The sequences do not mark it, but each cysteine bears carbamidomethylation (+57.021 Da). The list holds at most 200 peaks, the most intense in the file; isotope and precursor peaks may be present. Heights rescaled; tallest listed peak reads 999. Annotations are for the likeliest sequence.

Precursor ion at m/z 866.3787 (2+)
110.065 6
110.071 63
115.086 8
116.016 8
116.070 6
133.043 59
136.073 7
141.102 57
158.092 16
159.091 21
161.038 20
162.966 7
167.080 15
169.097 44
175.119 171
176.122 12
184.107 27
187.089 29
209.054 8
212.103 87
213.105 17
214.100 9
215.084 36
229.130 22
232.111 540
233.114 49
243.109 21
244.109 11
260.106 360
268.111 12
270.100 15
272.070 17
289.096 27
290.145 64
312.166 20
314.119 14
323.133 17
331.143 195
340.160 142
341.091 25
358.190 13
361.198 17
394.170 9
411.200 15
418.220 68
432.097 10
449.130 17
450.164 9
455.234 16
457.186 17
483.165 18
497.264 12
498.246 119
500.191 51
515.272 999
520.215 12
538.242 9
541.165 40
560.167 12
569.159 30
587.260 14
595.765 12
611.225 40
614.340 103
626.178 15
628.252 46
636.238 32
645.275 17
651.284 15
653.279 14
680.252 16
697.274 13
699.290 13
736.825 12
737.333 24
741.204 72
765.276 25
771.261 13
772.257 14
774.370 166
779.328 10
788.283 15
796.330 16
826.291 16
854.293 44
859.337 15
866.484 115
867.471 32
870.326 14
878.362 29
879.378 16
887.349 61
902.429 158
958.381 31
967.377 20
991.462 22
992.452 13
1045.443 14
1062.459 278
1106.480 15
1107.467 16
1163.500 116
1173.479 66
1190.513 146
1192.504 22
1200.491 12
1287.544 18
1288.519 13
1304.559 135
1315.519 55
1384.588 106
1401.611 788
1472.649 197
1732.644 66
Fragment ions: 175.119 y1, 361.198 y2, 418.220 y3, 515.272 y4, 614.340 y5, 774.370 y6, 902.429 y7, 1062.459 y8, 1190.513 y9, 595.765 y9 2+, 1304.559 y10, 1401.611 y11, 1472.649 y12, 736.825 y12 2+, 260.106 b2, 331.143 b3, 958.381 b8, 158.092 y1-NH3, 497.264 y4-H2O, 498.246 y4-NH3, 1287.544 y10-NH3, 1384.588 y11-NH3, 133.043 a1, 232.111 a2, 141.102 int. AP-CO, 169.097 int. AP, 184.107 int. PN-CO, 212.103 int. PN, 243.109 int. NQ, 244.109 int. GW, 289.096 int. QC, 340.160 int. PNQ, 411.200 int. APNQ, 449.130 int. CQC, 500.191 int. PNQC, 628.252 int. PNQCQ, 788.283 int. PNQCQC, 159.091 imm W, 176.122 y1 iso1, 213.105 int. PN iso1, 233.114 a2 iso1
Proposed peptides:
* CVAPNQCQCVPGWR, very high
Elemental formula: C71H110N24O21S3
Calculated mass: 1730.7440 Da
Error: -0.6 ppm
Intensity explained: 75%
Cleavages seen: 12 of 13
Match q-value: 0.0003
Precursor neutral mass: 1730.743 Da

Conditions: Digest: trypsin. Instrument of acquisition: Orbitrap Fusion Lumos.